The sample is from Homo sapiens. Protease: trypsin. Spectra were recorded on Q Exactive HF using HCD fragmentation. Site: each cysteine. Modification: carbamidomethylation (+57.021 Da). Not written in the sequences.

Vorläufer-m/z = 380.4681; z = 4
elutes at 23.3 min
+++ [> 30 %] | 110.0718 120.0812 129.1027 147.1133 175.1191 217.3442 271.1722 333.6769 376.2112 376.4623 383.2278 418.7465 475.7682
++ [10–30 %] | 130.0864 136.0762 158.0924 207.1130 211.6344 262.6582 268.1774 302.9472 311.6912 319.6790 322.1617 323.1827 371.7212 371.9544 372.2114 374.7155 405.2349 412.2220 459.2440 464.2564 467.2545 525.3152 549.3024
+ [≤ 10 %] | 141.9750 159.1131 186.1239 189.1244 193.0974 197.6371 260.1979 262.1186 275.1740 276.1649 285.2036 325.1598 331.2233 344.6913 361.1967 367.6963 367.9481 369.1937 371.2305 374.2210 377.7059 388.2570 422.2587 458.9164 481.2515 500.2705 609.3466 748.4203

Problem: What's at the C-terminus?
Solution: Arginine, i.e. R.

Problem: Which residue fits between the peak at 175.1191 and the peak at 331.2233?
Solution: With a residue mass of 156.1011, arginine (R) matches the gap of 156.1042.

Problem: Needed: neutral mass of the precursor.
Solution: Applying (m/z − 1.00728) × 4 yields 1517.843 Da.

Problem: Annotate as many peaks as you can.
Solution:
y1: 175.1191
y2: 331.2233
y6 2+: 383.2278
y7 2+: 418.7465
y8 2+: 475.7682
y9 2+: 549.3024
y10 3+: 412.2220
y11 3+: 464.2564
b2: 285.2036
b3: 422.2587
b3 2+: 211.6344
b6 2+: 377.7059
y1-NH3: 158.0924
y6-NH3: 748.4203
y6-H2O 2+: 374.2210
y6-NH3 2+: 374.7155
y8-NH3 2+: 467.2545
b2-NH3: 268.1774
b3-NH3: 405.2349
b4-H2O 2+: 276.1649
b5-NH3 2+: 333.6769
b6-NH3 2+: 369.1937
precursor-NH3 4+: 376.2112
internal FN: 262.1186
imm(H): 110.0718
imm(F): 120.0812
precursor-NH3 4+ isotope: 376.4623

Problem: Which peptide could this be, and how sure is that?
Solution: KRHFNAPSHIRR
Assignment confidence: near certain
Not ruled out: none

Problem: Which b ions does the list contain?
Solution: b2, b3 and b6.

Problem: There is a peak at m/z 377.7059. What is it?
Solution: That's b6 2+ at m/z 377.7059, in other words the first 6 residues (KRHFNA), charge 2+.

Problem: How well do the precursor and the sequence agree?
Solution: m/z calculated: 380.4683. Resulting error: -0.5 ppm.